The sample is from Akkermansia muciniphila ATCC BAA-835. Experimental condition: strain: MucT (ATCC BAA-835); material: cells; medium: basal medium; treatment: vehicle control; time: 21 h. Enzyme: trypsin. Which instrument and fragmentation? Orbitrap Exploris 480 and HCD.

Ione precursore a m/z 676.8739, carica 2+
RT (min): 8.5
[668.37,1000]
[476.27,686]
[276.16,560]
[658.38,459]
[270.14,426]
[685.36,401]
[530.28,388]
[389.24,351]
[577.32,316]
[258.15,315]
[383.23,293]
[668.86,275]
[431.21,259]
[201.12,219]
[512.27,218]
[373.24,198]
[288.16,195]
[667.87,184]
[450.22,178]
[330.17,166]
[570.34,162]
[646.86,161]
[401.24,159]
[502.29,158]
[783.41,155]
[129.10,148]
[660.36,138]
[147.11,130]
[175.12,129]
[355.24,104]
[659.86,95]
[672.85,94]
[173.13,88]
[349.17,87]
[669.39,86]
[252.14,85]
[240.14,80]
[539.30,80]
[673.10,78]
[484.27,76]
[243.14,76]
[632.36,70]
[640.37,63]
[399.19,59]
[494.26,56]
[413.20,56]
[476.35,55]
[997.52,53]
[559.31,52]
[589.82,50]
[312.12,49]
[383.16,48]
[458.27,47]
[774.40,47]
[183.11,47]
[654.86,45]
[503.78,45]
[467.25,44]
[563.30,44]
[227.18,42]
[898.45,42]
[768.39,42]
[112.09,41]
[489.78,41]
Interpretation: KARVDDALHATR 99%
Calculated mass: 1351.7320 Da | Mass error: +0.9 ppm | Backbone bonds with an ion: 9 of 11 | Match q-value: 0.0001 | From protein: Chaperonin GroEL (groEL, B2UKV8) | Protein positions: 392-403 | Measured neutral mass: 1351.733 Da | Order not shown by the fragments: K1-A2, A7-L8
Fragment assignments:
y1 175.12
y4 484.27
y7 783.41
y8 898.45
y9 997.52
y10^2 577.32
b5 570.34
b6 685.36
b9^2 503.78
b10^2 539.30
b11^2 589.82
b2-NH3 183.11
b10-H2O^2 530.28
p-H2O^2 667.87
p-NH3^2 668.37
imm(R-NH3) 112.09